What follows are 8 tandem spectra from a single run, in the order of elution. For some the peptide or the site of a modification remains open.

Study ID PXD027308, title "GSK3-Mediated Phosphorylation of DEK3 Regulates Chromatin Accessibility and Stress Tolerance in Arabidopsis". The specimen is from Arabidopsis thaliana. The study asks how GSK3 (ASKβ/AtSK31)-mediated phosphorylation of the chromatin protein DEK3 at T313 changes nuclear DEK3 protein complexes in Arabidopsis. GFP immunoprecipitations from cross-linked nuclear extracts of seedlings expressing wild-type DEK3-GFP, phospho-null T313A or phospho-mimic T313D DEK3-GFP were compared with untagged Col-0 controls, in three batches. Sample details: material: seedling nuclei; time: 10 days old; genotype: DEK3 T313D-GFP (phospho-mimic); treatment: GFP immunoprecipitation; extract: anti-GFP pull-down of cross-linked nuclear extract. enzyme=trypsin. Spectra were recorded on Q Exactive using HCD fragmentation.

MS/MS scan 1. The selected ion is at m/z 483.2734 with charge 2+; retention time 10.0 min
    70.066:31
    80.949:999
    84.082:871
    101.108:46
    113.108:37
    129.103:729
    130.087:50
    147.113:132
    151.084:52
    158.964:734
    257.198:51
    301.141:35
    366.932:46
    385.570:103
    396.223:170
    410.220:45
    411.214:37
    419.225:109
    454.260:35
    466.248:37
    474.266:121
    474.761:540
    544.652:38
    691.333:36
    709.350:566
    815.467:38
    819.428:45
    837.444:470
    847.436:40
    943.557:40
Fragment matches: 147.113 y1 | 709.350 y6 | 837.444 y7 | 419.225 y7++ | 257.198 b2 | 819.428 b7 | 410.220 b7++ | 129.103 y1-H2O | 130.087 y1-NH3 | 691.333 y6-H2O | 101.108 a1 | 474.266 parent-H2O++ | 474.761 parent-NH3++ | 70.066 immonium P | 84.082 immonium K-NH3
Candidate: KKSENPIK with a sodium ion in place of a proton (+21.982 Da); the site is not settled
Estimated confidence: about even, 40%

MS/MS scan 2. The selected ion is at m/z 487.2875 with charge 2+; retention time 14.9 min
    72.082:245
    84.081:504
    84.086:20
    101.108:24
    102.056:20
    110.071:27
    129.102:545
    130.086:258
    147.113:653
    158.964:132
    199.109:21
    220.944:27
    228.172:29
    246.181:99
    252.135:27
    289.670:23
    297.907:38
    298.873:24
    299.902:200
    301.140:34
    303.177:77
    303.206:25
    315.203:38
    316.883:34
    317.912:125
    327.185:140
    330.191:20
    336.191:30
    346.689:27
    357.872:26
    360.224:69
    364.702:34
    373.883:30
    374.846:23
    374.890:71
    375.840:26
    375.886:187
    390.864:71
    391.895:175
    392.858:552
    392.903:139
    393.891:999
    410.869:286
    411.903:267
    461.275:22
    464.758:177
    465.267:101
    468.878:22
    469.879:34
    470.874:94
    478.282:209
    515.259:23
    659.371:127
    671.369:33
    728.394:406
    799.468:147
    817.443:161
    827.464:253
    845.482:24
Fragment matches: 147.113 y1 | 246.181 y2 | 303.206 y3 | 360.224 y4 | 461.275 y5 | 659.371 y7 | 330.191 y7++ | 817.443 y9 | 315.203 b3 | 671.369 b7 | 336.191 b7++ | 728.394 b8 | 364.702 b8++ | 827.464 b9 | 129.102 y1-H2O | 130.086 y1-NH3 | 228.172 y2-H2O | 327.185 b7-H2O++ | 799.468 a9 | 478.282 parent-H2O++ | 72.082 immonium V | 84.081 immonium K-NH3 | 101.108 immonium K
Candidate: (+28.03)-KSAPTTGGVK
Estimated confidence: about even, 60%
Lower-ranked matches: K(+28.03)SAPTTGGVK, less likely, 30%
Localization is not certain.

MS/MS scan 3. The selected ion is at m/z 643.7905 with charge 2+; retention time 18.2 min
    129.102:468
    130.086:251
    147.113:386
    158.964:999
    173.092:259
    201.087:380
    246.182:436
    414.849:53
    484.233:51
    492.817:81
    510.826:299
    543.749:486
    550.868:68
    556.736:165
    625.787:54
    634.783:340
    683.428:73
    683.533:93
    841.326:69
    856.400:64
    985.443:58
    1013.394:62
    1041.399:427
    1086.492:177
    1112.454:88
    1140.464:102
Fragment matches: 147.113 y1 | 246.182 y2 | 484.233 y4 | 856.400 y7 | 985.443 y8 | 1086.492 y9 | 543.749 y9++ | 201.087 b2 | 1041.399 b9 | 1140.464 b10 | 129.102 y1-H2O | 130.086 y1-NH3 | 173.092 a2 | 634.783 parent-H2O++
Candidate: AETEDKESEVK + a sodium ion in place of a proton (+21.982 Da) (site open)
Estimated confidence: highly likely, 90%

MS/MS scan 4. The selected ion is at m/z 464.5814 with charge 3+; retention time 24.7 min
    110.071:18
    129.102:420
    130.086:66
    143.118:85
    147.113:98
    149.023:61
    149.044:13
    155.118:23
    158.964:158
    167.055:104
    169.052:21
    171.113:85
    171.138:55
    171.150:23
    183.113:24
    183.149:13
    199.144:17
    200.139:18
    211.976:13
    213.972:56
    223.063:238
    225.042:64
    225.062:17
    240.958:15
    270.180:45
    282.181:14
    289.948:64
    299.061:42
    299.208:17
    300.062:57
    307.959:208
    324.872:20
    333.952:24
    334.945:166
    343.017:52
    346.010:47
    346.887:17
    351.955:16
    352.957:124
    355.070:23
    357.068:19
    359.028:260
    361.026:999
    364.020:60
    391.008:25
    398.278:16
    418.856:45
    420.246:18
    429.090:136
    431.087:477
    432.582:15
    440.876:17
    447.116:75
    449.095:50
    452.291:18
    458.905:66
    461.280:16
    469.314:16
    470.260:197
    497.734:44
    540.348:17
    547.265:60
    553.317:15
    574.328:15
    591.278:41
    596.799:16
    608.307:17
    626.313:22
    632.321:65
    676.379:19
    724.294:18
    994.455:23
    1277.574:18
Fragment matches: 147.113 y1 | 470.260 y4 | 724.294 y6 | 994.455 y9 | 497.734 y9++ | 547.265 y10++ | 596.799 y11++ | 632.321 y12++ | 200.139 b2 | 299.208 b3 | 398.278 b4 | 469.314 b5 | 540.348 b6 | 129.102 y1-H2O | 130.086 y1-NH3 | 626.313 y6-H3PO4 | 183.113 b2-NH3 | 282.181 b3-NH3 | 452.291 b5-NH3 | 461.280 b10-H3PO4++ | 574.328 b12-H3PO4++ | 458.905 parent-NH3+++
Candidate: KAVVAAKSS(+79.97)PPEK
Estimated confidence: more likely than not, 70%
Lower-ranked matches: KAVVAAKS(+79.97)SPPEK, less likely, 25%
Localization is not certain.

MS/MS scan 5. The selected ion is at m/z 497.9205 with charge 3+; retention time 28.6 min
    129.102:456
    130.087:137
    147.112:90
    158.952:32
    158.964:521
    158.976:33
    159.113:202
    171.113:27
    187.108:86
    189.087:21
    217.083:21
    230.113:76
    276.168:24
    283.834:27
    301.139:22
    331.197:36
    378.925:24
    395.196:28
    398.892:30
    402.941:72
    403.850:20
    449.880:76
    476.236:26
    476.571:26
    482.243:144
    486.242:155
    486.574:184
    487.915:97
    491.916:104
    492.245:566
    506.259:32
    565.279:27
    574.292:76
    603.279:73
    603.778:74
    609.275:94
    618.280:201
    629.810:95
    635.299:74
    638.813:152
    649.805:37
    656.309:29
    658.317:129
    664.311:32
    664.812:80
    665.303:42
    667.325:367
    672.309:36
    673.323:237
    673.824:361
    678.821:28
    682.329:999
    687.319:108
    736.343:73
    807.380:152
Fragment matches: none
Candidate: no reliable match

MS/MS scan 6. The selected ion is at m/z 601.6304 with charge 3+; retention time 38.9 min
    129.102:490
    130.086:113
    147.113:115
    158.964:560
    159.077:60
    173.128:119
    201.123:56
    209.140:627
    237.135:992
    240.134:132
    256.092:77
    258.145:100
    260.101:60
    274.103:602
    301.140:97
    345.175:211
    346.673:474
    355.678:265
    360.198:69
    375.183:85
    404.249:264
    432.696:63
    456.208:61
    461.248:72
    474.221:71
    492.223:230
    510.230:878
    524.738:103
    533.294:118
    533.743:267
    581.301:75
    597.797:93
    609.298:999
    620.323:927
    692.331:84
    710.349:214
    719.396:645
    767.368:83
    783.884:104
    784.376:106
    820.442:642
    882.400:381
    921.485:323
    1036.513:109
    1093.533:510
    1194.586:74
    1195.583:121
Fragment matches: 147.113 y1 | 404.249 y3 | 533.294 y4 | 620.323 y5 | 719.396 y6 | 360.198 y6++ | 820.442 y7 | 921.485 y8 | 461.248 y8++ | 1036.513 y9 | 1093.533 y10 | 1194.586 y11 | 597.797 y11++ | 783.884 y15++ | 237.135 b2 | 510.230 b5 | 609.298 b6 | 710.349 b7 | 355.678 b7++ | 767.368 b8 | 882.400 b9 | 492.223 b10++ | 129.102 y1-H2O | 130.086 y1-NH3 | 258.145 y2-H2O | 692.331 b7-H2O | 346.673 b7-H2O++ | 375.183 b8-H2O++ | 432.696 b9-H2O++ | 533.743 b11-H2O++ | 209.140 a2 | 581.301 a6 | 159.077 int. TG | 173.128 int. VT-CO | 201.123 int. VT | 256.092 int. TGD-H2O | 274.103 int. TGD | 345.175 int. SEK | 474.221 int. SEKE
Candidate: HVTGDVTGDTTVSEKEK
Estimated confidence: almost certain, 99%

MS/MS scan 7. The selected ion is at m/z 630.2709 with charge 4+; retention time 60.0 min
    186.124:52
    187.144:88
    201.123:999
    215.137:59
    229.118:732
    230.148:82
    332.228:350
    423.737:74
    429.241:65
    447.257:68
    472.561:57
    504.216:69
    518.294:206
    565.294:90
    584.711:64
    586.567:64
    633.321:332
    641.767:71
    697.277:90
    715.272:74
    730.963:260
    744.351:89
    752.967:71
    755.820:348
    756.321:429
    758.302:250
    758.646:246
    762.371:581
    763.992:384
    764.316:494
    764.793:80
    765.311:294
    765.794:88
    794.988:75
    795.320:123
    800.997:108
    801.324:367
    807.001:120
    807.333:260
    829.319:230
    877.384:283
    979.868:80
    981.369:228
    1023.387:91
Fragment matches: 332.228 y3 | 447.257 y4 | 518.294 y5 | 633.321 y6 | 762.371 y7 | 877.384 y8 | 981.369 y18++ | 697.277 y19+++ | 730.963 y20+++ | 763.992 y21+++ | 807.001 y22+++ | 229.118 b2 | 429.241 b4 | 755.820 b14++ | 744.351 y7-H2O | 504.216 b9-NH3++ | 201.123 a2 | 186.124 int. GK | 230.148 int. TK | 756.321 b14++ isotope | 807.333 y22+++ isotope
Candidate: VEVTKDEGQAEATNMDEDADGKK, carrying a potassium ion in place of a proton (+37.956 Da) at an undetermined site
Estimated confidence: highly likely, 90%

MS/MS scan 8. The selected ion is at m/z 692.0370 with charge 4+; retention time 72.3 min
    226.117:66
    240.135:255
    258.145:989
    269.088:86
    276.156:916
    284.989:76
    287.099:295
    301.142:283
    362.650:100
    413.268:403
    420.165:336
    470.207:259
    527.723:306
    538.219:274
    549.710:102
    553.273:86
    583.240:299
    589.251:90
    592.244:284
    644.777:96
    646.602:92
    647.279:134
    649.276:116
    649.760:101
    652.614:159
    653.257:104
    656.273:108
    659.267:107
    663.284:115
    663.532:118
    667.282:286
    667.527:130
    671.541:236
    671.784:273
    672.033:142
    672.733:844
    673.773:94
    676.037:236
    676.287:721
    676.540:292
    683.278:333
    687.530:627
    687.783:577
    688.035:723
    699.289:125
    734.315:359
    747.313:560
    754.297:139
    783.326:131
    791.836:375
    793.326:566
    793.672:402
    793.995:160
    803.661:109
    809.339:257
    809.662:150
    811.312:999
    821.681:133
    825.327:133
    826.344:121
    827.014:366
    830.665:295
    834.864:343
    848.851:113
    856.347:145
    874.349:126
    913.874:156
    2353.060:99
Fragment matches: 276.156 y2 | 538.219 y4 | 653.257 y5 | 754.297 y6 | 811.312 y7 | 470.207 y8++ | 527.723 y9++ | 592.244 y10++ | 649.760 y11++ | 699.289 y12++ | 834.864 y15++ | 793.326 y21+++ | 827.014 y22+++ | 663.284 y24++++ | 287.099 b3 | 420.165 b8++ | 734.315 b14++ | 791.836 b15++ | 856.347 b16++ | 913.874 b17++ | 830.665 b23+++ | 258.145 y2-H2O | 589.251 y5-CH4SO | 583.240 y10-H2O++ | 747.313 y13-NH3++ | 826.344 y15-NH3++ | 269.088 b3-H2O | 783.326 b15-NH3++ | 676.037 parent-CH4SO++++ | 687.530 parent-H2O++++ | 687.783 parent-NH3++++ | 663.532 y24++++ isotope | 676.287 parent-CH4SO++++ isotope | 676.540 parent-CH4SO++++ 2nd isotope | 688.035 parent-NH3++++ isotope
Candidate: DGNTGDIKEEGTLVDEDKGTDM(+15.99)DEK and a calcium ion in place of two protons (+37.947 Da), position not fixed by the fragments
Estimated confidence: highly likely, 90%